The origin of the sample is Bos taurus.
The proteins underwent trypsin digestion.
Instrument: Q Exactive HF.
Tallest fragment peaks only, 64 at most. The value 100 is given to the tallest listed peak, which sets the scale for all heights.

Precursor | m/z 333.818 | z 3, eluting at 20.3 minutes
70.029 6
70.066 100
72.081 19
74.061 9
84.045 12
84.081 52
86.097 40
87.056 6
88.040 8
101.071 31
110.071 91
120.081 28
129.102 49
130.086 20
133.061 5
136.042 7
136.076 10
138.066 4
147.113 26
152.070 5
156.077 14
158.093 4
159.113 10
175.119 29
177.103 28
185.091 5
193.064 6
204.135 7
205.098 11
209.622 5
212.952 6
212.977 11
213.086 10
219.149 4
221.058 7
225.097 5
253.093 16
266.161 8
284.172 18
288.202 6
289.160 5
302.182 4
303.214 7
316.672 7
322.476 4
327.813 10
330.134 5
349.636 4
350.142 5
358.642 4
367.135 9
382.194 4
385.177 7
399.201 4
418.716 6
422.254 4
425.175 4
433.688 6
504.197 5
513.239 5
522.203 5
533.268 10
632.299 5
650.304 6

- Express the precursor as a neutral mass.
  998.432 Da, i.e. (m/z − 1.00728) × 3.

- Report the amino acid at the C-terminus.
  K, lysine.

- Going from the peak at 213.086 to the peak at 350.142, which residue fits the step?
  The separation is 137.056, consistent with histidine (H) at residue mass 137.059.

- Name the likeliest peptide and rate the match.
  PDHHNDHK (secure, 99%)

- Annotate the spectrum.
  70.066 [imm(P)], 74.061 [y1(2+)], 84.081 [imm(K-17)], 87.056 [imm(N)], 88.040 [imm(D)], 110.071 [imm(H)], 129.102 [y1-18], 130.086 [y1-17], 147.113 [y1], 185.091 [a2], 213.086 [b2], 266.161 [y2-18], 284.172 [y2], 327.813 [p-18(3+)], 349.636 [b6-18(2+)], 350.142 [b3], 358.642 [b6(2+)], 367.135 [internal-HND], 385.177 [y6-18(2+)], 399.201 [y3], 504.197 [internal-DHHN], 513.239 [y4], 632.299 [y5-18], 650.304 [y5]